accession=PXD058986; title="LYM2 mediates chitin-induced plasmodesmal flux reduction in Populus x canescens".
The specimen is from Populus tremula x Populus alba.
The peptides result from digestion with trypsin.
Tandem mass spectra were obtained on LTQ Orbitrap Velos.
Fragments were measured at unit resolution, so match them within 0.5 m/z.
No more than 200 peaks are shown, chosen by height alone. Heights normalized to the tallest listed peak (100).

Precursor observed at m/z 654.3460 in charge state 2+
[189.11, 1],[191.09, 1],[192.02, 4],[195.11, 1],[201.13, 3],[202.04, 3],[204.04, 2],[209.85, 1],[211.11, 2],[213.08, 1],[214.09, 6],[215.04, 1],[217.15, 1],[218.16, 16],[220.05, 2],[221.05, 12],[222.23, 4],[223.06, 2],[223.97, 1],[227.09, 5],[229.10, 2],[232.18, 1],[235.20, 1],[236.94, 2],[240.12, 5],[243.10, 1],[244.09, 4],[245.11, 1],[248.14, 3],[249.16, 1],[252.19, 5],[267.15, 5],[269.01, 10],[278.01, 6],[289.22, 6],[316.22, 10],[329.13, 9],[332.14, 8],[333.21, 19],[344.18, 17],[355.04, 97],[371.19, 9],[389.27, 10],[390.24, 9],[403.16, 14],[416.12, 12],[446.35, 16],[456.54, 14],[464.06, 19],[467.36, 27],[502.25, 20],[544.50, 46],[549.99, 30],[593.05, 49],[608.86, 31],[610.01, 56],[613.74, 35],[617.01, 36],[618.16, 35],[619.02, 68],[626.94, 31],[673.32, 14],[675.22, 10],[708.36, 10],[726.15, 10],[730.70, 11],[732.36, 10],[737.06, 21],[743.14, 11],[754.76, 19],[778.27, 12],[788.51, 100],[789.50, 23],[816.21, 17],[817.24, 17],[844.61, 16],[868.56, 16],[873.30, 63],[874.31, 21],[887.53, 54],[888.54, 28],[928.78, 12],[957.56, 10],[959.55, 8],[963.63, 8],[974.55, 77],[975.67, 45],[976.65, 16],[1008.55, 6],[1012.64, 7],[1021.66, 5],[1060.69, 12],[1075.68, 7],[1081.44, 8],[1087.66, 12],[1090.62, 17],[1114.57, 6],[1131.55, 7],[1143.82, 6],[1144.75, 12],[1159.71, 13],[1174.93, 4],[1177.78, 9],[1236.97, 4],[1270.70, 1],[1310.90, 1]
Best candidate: YGLSVDNIIDAK
Confidence: 0.99
Modifications: none
Calculated mass: 1306.6769 Da
Precursor error: +0.4 ppm
Cleavages seen: 9 of 11
Order taken from the database: N7-I8, A11-K12
Fragment annotation:
- y7, 788.51
- y9, 974.55
- y8, 887.53
- y10++, 544.50
- y9 iso1, 975.67
- y8 iso1, 888.54
- y7 iso1, 789.50
- b5-H2O, 502.25
- y3, 333.21
- b10, 1090.62
- y2, 218.16
- y4, 446.35
- b4-H2O, 403.16
- y6, 673.32
- b2, 221.05
- y11, 1144.75
- y10, 1087.66
- b3-H2O or y3-NH3, 316.22
- b7-NH3, 732.36
- b9-H2O or y9-NH3, 957.56
- y2-NH3, 201.13